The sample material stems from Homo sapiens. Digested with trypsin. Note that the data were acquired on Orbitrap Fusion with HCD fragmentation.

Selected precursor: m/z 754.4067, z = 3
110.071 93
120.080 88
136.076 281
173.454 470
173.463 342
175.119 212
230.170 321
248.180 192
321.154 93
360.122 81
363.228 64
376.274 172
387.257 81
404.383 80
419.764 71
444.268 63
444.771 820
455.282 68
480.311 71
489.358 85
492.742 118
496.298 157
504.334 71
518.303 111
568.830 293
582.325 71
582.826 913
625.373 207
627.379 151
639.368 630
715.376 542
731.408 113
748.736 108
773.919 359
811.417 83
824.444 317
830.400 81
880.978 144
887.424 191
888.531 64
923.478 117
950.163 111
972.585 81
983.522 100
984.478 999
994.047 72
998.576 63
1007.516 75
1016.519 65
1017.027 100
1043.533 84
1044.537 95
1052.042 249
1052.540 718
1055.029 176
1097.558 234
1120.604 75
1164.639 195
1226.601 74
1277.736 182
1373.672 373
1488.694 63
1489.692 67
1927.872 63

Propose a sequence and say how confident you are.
{"(+229.16)-WK(+229.16)DFELPGDTLYYR": 0.99}

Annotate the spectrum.
mz,ion
175.119,y1
715.376,y5
830.400,y6
887.424,y7
984.478,y8
492.742,y8 2+
1097.558,y9
1226.601,y10
1373.672,y11
1488.694,y12
923.478,y13 2+
387.257,b2 2+
888.531,b3
444.771,b3 2+
518.303,b4 2+
1164.639,b5
582.826,b5 2+
1277.736,b6
639.368,b6 2+
773.919,b9 2+
824.444,b10 2+
880.978,b11 2+
321.154,y2-NH3
748.736,precursor-NH3 3+
120.080,imm F
136.076,imm Y
230.170,tag ion
1489.692,y12 isotope

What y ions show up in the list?
y1, y5, y6, y7, y8, y9, y10, y11, y12 and y13.

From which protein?
Zinc finger ZZ-type and EF-hand domain-containing protein 1 (ZZEF1, O43149), residues 2765 to 2778.